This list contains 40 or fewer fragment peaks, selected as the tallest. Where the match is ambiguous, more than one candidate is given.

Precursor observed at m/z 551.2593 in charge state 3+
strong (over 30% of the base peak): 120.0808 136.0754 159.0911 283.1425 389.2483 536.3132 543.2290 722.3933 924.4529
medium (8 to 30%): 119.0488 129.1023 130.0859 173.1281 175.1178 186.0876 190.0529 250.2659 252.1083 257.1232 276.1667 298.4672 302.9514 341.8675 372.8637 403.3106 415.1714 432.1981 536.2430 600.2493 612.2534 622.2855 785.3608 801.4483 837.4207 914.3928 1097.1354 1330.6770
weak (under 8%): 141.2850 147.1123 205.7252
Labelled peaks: y(1) +R 175.1178, y(2) +T 276.1667, y(3) +I 389.2483, y(4) +F 536.3132, y(5) +W 722.3933, y(6) +D 837.4207, y(7) +S 924.4529, b(2) +HN 252.1083, b(3) +Y 415.1714, b(4) +Q 543.2290, b(5) +G 600.2493, int(QG) 186.0876, imm F 120.0808, imm Y 136.0754, imm W 159.0911
Ranked matches: {"HNYQGQSDWFITR": "firm, 99%"}
Molecular formula: C74H102N22O22
Calculated mass: 1650.7539 Da
Bonds covered: 11 of 12
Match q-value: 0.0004
Measured neutral mass: 1650.756 Da

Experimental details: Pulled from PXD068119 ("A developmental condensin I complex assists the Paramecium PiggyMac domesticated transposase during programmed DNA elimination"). Taxon: Paramecium tetraurelia. Digestion protease: trypsin. Mass spectrometer: timsTOF Pro 2.